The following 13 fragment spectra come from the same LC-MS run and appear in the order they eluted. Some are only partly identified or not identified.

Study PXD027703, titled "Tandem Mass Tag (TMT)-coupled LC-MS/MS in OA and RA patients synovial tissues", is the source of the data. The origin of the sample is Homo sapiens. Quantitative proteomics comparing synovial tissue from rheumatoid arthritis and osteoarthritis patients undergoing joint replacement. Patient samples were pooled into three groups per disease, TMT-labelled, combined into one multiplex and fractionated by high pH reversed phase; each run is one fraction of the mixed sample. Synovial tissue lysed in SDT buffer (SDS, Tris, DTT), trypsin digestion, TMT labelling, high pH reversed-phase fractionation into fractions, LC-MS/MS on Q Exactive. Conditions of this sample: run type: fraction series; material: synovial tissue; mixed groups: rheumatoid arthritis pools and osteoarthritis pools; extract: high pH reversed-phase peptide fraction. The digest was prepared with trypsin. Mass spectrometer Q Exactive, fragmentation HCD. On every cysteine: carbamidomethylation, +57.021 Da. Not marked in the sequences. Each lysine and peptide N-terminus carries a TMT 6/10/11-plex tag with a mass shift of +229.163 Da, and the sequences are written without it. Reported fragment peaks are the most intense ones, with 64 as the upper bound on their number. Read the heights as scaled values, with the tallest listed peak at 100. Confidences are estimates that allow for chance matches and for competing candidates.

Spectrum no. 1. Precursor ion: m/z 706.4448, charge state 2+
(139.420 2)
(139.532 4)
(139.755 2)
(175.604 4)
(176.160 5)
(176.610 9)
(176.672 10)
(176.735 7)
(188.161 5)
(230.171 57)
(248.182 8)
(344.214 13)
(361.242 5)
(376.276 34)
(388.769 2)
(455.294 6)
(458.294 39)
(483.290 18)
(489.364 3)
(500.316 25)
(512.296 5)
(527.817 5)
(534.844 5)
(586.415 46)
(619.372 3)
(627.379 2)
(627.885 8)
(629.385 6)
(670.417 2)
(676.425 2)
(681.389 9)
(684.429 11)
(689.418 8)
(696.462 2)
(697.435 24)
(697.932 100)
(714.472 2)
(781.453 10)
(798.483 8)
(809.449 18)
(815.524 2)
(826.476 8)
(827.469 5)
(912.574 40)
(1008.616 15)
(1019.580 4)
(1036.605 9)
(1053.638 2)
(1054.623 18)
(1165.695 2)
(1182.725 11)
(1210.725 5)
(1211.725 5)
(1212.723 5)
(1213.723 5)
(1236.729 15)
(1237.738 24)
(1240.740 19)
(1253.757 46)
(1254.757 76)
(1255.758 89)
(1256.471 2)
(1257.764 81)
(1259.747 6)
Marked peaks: [(376.276, "y1 +K"), (489.364, "y2 +L"), (586.415, "y3 +P"), (714.472, "y4 +Q"), (815.524, "y5 +T"), (912.574, "y6 +P"), (534.844, "y7^2+ +R"), (344.214, "b1 +N"), (500.316, "b2 +R"), (826.476, "b5 +PTQ"), (1036.605, "b7 +PL"), (696.462, "y4-H2O"), (483.290, "b2-NH3"), (681.389, "b4-NH3"), (809.449, "b5-NH3"), (1019.580, "b7-NH3"), (798.483, "a5"), (1008.616, "a7"), (697.435, "precursor-H2O^2+"), (697.932, "precursor-NH3^2+"), (230.171, "tag ion")]
Best match: NRPTQPLK (0.99)
Calculated mass: 1410.8713 Da; Precursor mass error: +2.7 ppm; Specificity: one end was not made by the enzyme; Order not fixed by the main ion series: none

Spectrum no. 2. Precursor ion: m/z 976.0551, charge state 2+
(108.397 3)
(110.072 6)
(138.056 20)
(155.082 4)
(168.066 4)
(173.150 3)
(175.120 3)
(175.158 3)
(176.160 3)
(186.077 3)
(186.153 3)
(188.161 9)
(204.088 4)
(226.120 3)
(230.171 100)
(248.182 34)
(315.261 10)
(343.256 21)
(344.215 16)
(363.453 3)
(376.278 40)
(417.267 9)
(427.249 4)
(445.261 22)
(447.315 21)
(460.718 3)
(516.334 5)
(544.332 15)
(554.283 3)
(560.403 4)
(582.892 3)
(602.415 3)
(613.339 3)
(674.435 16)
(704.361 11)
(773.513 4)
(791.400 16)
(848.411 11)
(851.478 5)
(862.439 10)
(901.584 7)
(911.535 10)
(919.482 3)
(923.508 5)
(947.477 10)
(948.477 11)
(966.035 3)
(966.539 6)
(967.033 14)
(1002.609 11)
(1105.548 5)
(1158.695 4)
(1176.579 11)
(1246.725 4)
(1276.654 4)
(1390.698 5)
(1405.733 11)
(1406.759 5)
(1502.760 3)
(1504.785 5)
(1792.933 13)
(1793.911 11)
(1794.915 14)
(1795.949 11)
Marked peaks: [(376.278, "y1 +K"), (447.315, "y2 +A"), (560.403, "y3 +L"), (674.435, "y4 +N"), (773.513, "y5 +V"), (901.584, "y7 +GA"), (1002.609, "y8 +T"), (1158.695, "y10 +GV"), (344.215, "b1 +N"), (445.261, "b2 +T"), (544.332, "b3 +V"), (704.361, "b4 +C"), (791.400, "b5 +S"), (848.411, "b6 +G"), (947.477, "b7 +V"), (1105.548, "b9 +TG"), (1176.579, "b10 +A"), (1502.760, "b13 +VNL"), (427.249, "b2-H2O"), (417.267, "a2"), (516.334, "a3"), (919.482, "a7"), (966.035, "precursor-H2O^2+"), (966.539, "precursor-NH3^2+"), (230.171, "tag ion"), (948.477, "b7 isotope"), (967.033, "precursor-NH3^2+ isotope")]
Best match: NTVCSGVTGAVNLAK via the M+2 peak (0.99)
Calculated mass: 1948.0817 Da; Order not fixed by the main ion series: none

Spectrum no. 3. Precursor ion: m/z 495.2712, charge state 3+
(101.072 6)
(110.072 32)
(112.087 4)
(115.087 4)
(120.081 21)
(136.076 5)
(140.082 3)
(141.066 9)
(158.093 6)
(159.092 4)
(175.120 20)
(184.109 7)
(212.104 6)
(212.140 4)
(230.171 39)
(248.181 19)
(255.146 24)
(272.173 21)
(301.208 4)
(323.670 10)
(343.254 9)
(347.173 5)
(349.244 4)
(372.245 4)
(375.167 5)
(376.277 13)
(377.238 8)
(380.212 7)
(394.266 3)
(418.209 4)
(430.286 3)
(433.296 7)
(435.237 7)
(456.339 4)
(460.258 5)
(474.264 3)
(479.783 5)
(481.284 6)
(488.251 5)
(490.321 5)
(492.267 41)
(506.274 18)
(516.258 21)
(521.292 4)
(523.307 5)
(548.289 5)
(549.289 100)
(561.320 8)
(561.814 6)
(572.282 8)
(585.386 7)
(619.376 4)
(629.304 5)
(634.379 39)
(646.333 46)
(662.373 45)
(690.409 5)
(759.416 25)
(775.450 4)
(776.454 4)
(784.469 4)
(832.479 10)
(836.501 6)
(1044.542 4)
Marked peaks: [(175.120, "y1 +R"), (347.173, "y3 +GD"), (418.209, "y4 +A"), (775.450, "y5 +K"), (377.238, "b1 +F"), (492.267, "b2 +D"), (158.093, "y1-NH3"), (474.264, "b2-H2O"), (646.333, "b8-NH3^2+"), (349.244, "a1"), (112.087, "imm(R-NH3)"), (120.081, "imm(F)"), (230.171, "tag ion"), (776.454, "y5 isotope")]
Best match: FDSEKAGDR via the M+1 peak (0.99)
Calculated mass: 1481.7880 Da; Order not fixed by the main ion series: S3-E4, G7-D8

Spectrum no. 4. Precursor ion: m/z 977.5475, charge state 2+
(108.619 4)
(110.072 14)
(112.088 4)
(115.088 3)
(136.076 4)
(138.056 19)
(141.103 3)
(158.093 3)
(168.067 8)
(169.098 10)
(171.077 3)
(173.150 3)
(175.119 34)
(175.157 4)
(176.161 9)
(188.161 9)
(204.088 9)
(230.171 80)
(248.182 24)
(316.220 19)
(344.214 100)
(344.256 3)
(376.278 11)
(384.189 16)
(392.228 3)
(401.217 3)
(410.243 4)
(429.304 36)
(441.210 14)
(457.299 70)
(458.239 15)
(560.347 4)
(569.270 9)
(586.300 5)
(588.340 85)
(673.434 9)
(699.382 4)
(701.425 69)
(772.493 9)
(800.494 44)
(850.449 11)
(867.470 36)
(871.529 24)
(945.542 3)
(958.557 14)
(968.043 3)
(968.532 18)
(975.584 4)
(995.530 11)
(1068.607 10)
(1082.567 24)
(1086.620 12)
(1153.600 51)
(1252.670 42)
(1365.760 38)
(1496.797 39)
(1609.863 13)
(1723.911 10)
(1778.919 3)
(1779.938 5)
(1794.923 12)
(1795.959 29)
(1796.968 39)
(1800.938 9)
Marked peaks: -
Best match: none found

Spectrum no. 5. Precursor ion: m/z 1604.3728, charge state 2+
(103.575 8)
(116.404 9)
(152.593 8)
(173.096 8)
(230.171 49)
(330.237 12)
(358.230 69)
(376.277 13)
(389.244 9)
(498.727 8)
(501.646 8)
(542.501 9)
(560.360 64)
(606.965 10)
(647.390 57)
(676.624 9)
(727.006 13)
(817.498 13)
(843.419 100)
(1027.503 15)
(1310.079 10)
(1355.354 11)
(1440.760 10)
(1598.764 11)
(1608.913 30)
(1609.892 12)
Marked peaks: [(376.277, "y1 +K"), (560.360, "y3 +PS"), (647.390, "y4 +S"), (817.498, "y6 +AV"), (1608.913, "y15"), (358.230, "b1 +Q"), (843.419, "b5"), (1027.503, "b7 +PS"), (330.237, "a1"), (230.171, "tag ion")]
Best match: QPSWDPSPVSSTVPAPSPLSAAAVSPSK via the M+2 peak (0.90)
Calculated mass: 3204.7072 Da; Order not fixed by the main ion series: P2-D5, P6-S7, P8-V13, P14-A22, A23-V24, P26-S27

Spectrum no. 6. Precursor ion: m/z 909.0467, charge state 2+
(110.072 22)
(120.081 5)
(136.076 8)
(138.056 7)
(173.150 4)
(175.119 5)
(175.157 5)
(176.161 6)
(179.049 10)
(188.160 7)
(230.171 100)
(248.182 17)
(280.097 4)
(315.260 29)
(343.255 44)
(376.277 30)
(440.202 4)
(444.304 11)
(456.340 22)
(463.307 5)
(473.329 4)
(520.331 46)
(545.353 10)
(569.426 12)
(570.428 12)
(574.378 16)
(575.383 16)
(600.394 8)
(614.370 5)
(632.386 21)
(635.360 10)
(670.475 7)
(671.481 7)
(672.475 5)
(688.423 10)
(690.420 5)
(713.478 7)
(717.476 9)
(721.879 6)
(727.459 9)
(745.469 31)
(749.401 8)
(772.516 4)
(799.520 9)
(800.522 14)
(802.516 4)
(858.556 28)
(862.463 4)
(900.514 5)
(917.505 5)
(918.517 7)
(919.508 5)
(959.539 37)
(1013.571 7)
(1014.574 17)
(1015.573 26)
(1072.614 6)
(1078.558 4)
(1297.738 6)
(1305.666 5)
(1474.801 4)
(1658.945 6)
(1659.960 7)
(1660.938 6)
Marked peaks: [(376.277, "y1 +K"), (463.307, "y2 +S"), (520.331, "y3 +G"), (635.360, "y4 +N(+0.98)"), (749.401, "y5 +N"), (959.539, "y7 +PI"), (1072.614, "y8 +L"), (343.255, "b1 +I"), (444.304, "b2 +T"), (545.353, "b3 +T"), (632.386, "b4 +S"), (745.469, "b5 +L"), (858.556, "b6 +L"), (614.370, "b4-H2O"), (727.459, "b5-H2O"), (315.260, "a1"), (717.476, "a5"), (230.171, "tag ion")]
Best match: ITTSLLPINN(+0.98)GSK (0.99)
Calculated mass: 1816.0712 Da; Precursor mass error: +4.2 ppm; Order not fixed by the main ion series: P7-I8

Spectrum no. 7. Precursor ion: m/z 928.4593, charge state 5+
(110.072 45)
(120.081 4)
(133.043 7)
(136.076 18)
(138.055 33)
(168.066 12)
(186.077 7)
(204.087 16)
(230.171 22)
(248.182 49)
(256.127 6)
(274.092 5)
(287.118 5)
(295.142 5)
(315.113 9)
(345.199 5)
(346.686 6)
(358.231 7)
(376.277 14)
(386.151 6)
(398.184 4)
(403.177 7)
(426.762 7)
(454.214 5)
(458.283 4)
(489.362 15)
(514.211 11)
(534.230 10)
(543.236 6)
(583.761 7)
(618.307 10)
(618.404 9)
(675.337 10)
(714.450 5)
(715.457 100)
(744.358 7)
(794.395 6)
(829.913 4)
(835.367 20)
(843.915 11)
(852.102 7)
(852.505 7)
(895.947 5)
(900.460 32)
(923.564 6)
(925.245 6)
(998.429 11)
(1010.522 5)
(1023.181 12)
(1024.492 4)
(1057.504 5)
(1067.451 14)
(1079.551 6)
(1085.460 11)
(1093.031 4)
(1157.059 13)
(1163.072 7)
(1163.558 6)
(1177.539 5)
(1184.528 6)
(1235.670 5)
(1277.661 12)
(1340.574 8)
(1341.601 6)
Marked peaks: [(376.277, "y1 +K"), (345.199, "b1 +D"), (458.283, "b2 +L"), (618.307, "b3 +C"), (675.337, "b4 +G"), (835.367, "b5 +C"), (998.429, "b6 +Y"), (1085.460, "b7 +S"), (1184.528, "b8 +V"), (1067.451, "b7-H2O"), (1340.574, "b10-H2O"), (315.113, "int. PGC"), (386.151, "int. PGCA"), (398.184, "int. PWN"), (110.072, "imm(H)"), (120.081, "imm(F)"), (133.043, "imm(C(cam))"), (136.076, "imm(Y)"), (230.171, "tag ion")]
Best match: DLCGCYSVSSVLPGCAEPWNHGKTFTCTAAYPESK via the M+1 peak (0.75) or DLCGCYSVSSVLPGCAEPWN(+0.98)HGKTFTCTAAYPESK (0.10)

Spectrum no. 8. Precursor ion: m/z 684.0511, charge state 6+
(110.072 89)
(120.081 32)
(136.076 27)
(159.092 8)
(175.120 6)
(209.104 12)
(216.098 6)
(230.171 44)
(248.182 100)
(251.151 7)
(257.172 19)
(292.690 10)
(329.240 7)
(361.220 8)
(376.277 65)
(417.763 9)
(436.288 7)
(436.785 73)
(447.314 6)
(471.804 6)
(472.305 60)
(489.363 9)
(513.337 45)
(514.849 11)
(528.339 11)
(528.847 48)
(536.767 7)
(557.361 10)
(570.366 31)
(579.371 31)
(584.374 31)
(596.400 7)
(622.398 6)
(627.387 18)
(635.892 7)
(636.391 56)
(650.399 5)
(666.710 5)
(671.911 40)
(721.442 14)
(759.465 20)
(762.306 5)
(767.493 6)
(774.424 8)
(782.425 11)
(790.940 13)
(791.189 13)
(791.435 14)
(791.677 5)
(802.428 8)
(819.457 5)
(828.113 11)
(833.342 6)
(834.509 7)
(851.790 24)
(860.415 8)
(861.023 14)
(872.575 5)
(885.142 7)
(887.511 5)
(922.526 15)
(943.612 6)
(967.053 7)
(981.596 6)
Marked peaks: [(175.120, "y1 +R"), (436.785, "b4^2+"), (472.305, "b5^2+ +A"), (528.847, "b6^2+ +L"), (579.371, "b7^2+ +T"), (636.391, "b8^2+ +N"), (671.911, "b9^2+ +A"), (721.442, "b10^2+ +V"), (570.366, "b7-H2O^2+"), (627.387, "b8-H2O^2+"), (110.072, "imm(H)"), (230.171, "tag ion")]
Best match: KVADALTNAVAHVDDM(+15.99)PNALSALSDLHAHKLR via the M+2 peak (0.65) or KVADALTNAVAHVDDMP(+15.99)NALSALSDLHAHKLR via the M+2 peak (0.15)

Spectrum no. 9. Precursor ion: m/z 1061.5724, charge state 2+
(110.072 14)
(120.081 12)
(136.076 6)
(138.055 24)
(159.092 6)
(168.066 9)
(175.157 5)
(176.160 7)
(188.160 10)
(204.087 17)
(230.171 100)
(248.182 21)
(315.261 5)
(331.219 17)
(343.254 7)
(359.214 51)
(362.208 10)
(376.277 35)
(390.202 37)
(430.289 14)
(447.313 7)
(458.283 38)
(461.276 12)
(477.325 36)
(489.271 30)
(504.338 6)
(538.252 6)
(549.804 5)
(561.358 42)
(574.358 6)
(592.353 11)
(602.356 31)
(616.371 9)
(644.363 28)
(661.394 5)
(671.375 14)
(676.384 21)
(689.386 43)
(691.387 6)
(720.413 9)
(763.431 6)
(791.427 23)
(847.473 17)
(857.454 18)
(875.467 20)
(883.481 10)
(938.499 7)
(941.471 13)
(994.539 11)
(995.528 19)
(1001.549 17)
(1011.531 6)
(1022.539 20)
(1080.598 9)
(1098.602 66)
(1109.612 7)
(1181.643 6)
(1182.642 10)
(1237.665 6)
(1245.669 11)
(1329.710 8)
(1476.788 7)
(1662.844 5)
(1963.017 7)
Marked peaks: [(376.277, "y1 +K"), (447.313, "y2 +A"), (504.338, "y3 +G"), (561.358, "y4 +G"), (676.384, "y5 +D"), (1001.549, "y8 +PLD"), (1098.602, "y9 +P"), (549.804, "y9^2+"), (1245.669, "y10 +F"), (390.202, "b1 +C"), (489.271, "b2 +V"), (602.356, "b3 +L"), (689.386, "b4 +S"), (875.467, "b5 +W"), (1022.539, "b6 +F"), (430.289, "y2-NH3"), (1080.598, "y9-H2O"), (671.375, "b4-H2O"), (857.454, "b5-H2O"), (362.208, "a1"), (461.276, "a2"), (574.358, "a3"), (661.394, "a4"), (847.473, "a5"), (994.539, "a6"), (538.252, "int. PPLDD"), (120.081, "imm(F)"), (159.092, "imm(W)"), (230.171, "tag ion")]
Best match: CVLSWFPPLDDGGAK via the M+2 peak (0.99)
Calculated mass: 2119.1178 Da; Order not fixed by the main ion series: P8-D10

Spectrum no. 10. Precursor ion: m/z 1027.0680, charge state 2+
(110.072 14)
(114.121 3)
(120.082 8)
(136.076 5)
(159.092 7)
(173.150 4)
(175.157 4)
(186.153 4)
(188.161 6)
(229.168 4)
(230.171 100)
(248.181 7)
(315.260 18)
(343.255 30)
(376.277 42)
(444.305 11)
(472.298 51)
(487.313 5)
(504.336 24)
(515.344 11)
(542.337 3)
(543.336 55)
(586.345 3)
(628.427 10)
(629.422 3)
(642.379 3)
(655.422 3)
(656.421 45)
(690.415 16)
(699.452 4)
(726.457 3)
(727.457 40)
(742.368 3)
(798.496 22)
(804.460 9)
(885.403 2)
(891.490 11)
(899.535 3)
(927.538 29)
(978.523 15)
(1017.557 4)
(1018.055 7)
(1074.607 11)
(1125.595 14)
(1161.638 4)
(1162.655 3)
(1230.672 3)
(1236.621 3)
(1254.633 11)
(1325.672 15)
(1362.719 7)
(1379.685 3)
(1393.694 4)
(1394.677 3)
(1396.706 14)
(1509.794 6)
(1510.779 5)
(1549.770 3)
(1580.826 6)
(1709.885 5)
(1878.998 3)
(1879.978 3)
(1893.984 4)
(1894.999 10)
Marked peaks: [(376.277, "y1 +K"), (504.336, "y2 +Q"), (690.415, "y3 +W"), (804.460, "y4 +N"), (891.490, "y5 +S"), (978.523, "y6 +S"), (1125.595, "y7 +F"), (1254.633, "y8 +E"), (1325.672, "y9 +A"), (1396.706, "y10 +A"), (1509.794, "y11 +L"), (1580.826, "y12 +A"), (1709.885, "y13 +E"), (343.255, "b1 +L"), (472.298, "b2 +E"), (543.336, "b3 +A"), (656.421, "b4 +L"), (727.457, "b5 +A"), (798.496, "b6 +A"), (927.538, "b7 +E"), (1074.607, "b8 +F"), (1161.638, "b9 +S"), (1362.719, "b11 +SN"), (487.313, "y2-NH3"), (1236.621, "y8-H2O"), (1379.685, "y10-NH3"), (315.260, "a1"), (444.305, "a2"), (515.344, "a3"), (628.427, "a4"), (1017.557, "precursor-H2O^2+"), (1018.055, "precursor-NH3^2+"), (120.082, "imm(F)"), (159.092, "imm(W)"), (230.171, "tag ion")]
Best match: LEALAAEFSSNWQK via the M+1 peak (0.99)
Calculated mass: 2051.1093 Da; Order not fixed by the main ion series: none

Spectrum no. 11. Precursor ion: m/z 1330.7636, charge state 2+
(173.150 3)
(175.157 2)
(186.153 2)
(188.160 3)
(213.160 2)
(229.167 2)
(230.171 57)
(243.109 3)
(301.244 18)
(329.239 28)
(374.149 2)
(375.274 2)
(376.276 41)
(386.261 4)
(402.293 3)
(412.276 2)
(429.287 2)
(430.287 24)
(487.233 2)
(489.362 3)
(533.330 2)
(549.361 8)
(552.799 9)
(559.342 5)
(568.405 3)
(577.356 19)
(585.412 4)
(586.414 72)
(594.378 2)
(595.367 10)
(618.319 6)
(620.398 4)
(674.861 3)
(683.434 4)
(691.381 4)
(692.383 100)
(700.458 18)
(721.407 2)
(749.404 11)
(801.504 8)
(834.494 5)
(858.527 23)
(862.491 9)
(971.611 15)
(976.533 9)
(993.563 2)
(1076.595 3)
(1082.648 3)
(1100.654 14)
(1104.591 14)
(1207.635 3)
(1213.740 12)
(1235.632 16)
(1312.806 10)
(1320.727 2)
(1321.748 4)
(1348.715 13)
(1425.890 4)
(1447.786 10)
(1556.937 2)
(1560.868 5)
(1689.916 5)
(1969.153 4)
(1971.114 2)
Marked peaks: [(376.276, "y1 +K"), (489.362, "y2 +L"), (586.414, "y3 +P"), (700.458, "y4 +N"), (801.504, "y5 +T"), (858.527, "y6 +G"), (971.611, "y7 +L"), (1100.654, "y8 +E"), (1213.740, "y9 +I"), (1312.806, "y10 +V"), (1425.890, "y11 +I"), (1556.937, "y12 +M"), (1969.153, "y16"), (329.239, "b1 +V"), (430.287, "b2 +T"), (577.356, "b3 +F"), (692.383, "b4 +N(+0.98)"), (749.404, "b5 +G"), (862.491, "b6 +L"), (976.533, "b7 +N"), (1104.591, "b8 +Q"), (1235.632, "b9 +M"), (1348.715, "b10 +I"), (1447.786, "b11 +V"), (1560.868, "b12 +I"), (1689.916, "b13 +E"), (568.405, "y3-H2O"), (683.434, "y4-NH3"), (1082.648, "y8-H2O"), (412.276, "b2-H2O"), (559.342, "b3-H2O"), (301.244, "a1"), (402.293, "a2"), (549.361, "a3"), (721.407, "a5"), (834.494, "a6"), (1076.595, "a8"), (1207.635, "a9"), (1320.727, "a10"), (1321.748, "precursor-H2O^2+"), (213.160, "int. IV"), (243.109, "int. NQ"), (374.149, "int. NQM"), (487.233, "int. LNQM"), (230.171, "tag ion")]
Best match: VTFN(+0.98)GLNQMIVIELGTNPLK (0.99)
Calculated mass: 2659.5025 Da; Precursor mass error: +3.8 ppm; Order not fixed by the main ion series: none

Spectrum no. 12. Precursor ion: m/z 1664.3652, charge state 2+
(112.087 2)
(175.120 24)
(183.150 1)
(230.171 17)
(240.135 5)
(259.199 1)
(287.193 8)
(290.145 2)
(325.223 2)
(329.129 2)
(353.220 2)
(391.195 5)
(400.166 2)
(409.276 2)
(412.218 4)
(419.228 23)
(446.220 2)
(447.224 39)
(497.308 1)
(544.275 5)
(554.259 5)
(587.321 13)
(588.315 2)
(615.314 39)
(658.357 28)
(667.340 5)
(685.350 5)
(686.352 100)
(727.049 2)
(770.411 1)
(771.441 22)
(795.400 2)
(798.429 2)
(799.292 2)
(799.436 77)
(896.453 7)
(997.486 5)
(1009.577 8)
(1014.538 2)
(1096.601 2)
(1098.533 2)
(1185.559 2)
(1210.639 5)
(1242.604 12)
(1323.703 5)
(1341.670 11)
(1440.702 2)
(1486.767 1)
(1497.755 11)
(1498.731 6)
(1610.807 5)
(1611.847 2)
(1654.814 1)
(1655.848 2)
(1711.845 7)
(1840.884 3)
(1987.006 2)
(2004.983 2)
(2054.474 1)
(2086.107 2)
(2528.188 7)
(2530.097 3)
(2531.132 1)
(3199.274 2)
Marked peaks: [(175.120, "y1 +R"), (290.145, "y2 +D"), (391.195, "y3 +T"), (554.259, "y4 +Y"), (667.340, "y5 +L"), (795.400, "y6 +Q"), (896.453, "y7 +T"), (997.486, "y8 +T"), (1098.533, "y9 +T"), (1185.559, "y10 +S"), (1242.604, "y11 +G"), (1341.670, "y12 +V"), (1497.755, "y14 +GV"), (287.193, "b1 +G"), (447.224, "b2 +C"), (544.275, "b3 +P"), (615.314, "b4 +A"), (686.352, "b5 +A"), (799.436, "b6 +L"), (1009.577, "b8 +PL"), (1096.601, "b9 +S"), (1210.639, "b10 +N"), (1486.767, "b12 +LY"), (259.199, "a1"), (419.228, "a2"), (587.321, "a4"), (658.357, "a5"), (771.441, "a6"), (240.135, "int. PAA"), (329.129, "int. CPA"), (353.220, "int. PAAL"), (400.166, "int. CPAA"), (412.218, "int. PLSN"), (112.087, "imm(R-NH3)"), (230.171, "tag ion")]
Best match: GCPAALPLSNLYETLGVVGSTTTQLYTDR via the M+1 peak (0.95)
Calculated mass: 3325.7067 Da; Order not fixed by the main ion series: P7-L8, L11-Y12, E13-L15, G16-V17

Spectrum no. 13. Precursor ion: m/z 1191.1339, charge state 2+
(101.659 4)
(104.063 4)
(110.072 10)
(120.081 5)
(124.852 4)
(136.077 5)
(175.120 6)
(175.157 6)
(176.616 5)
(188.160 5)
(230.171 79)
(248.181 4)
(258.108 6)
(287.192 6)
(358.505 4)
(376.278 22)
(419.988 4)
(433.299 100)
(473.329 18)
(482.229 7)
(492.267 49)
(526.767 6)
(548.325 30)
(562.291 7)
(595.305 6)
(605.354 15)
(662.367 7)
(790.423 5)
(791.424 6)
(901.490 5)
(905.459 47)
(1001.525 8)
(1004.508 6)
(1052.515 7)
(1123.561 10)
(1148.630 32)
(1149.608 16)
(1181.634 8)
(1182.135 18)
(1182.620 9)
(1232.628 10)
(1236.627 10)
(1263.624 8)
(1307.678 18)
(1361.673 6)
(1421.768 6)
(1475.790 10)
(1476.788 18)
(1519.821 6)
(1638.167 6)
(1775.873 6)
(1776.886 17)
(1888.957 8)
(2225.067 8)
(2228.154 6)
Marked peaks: [(175.120, "y1 +R"), (1148.630, "y10"), (1263.624, "y11 +D"), (1475.790, "y13 +VI"), (1775.873, "y16 +GQD"), (1888.957, "y17 +L"), (492.267, "b2 +FD"), (605.354, "b3 +L"), (662.367, "b4 +G"), (790.423, "b5 +Q"), (905.459, "b6 +D"), (1004.508, "b7 +V"), (1232.628, "b9 +ID"), (1361.673, "b10-H2O"), (1181.634, "precursor-H2O^2+"), (1182.135, "precursor-NH3^2+"), (110.072, "imm(H)"), (120.081, "imm(F)"), (136.077, "imm(Y)"), (230.171, "tag ion"), (791.424, "b5 isotope"), (1476.788, "y13 isotope"), (1776.886, "y16 isotope")]
Best match: FDLGQDVIDFTGHALALYR via the M+1 peak (0.99)
Calculated mass: 2379.2426 Da; Order not fixed by the main ion series: F1-D2, F10-Y18